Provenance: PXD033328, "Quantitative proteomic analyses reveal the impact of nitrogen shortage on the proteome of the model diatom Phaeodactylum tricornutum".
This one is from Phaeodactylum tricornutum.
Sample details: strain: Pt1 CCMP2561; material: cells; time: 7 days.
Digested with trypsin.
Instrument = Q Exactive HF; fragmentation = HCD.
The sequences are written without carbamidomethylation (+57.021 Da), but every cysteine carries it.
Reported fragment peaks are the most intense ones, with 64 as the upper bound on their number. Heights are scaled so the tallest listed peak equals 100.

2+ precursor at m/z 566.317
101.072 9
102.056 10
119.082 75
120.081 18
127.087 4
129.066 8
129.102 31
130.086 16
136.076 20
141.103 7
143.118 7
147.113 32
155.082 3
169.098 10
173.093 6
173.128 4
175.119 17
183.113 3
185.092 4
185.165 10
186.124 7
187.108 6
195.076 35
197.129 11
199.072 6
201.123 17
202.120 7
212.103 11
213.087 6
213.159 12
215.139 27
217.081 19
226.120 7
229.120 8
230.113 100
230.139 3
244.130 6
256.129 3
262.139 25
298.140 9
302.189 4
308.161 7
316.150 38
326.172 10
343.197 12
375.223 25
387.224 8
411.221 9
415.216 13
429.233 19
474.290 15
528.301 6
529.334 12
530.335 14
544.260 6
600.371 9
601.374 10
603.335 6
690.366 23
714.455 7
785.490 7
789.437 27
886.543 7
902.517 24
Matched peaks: y1 at 147.113, y2 at 262.139, y3 at 375.223, y4 at 474.290, y5 at 603.335, y6 at 690.366, y7 at 789.437, y8 at 902.517, b2 at 230.113, b3 at 343.197, y1-H2O at 129.102, y1-NH3 at 130.086, y2-H2O at 244.130, b2-H2O at 212.103, b2-NH3 at 213.087, b3-NH3 at 326.172, a2 at 202.120, internal VSE-H2O at 298.140, internal VSE at 316.150, internal VSEV at 415.216, internal IVSE at 429.233, imm Q at 101.072, imm E at 102.056
Likeliest peptide: TQIVSEVLDK 0.99
Chemical formula: C49H86N12O18; Calculated monoisotopic mass: 1130.6183 Da; Matched intensity: 51%; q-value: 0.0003; Protein match: Glutamate/phenylalanine/leucine/valine/L-tryptophan dehydrogenase C-terminal domain-containing protein (PHATRDRAFT_45239, B7FWY4); Protein's organism: Phaeodactylum tricornutum; Observed mass: 1130.619 Da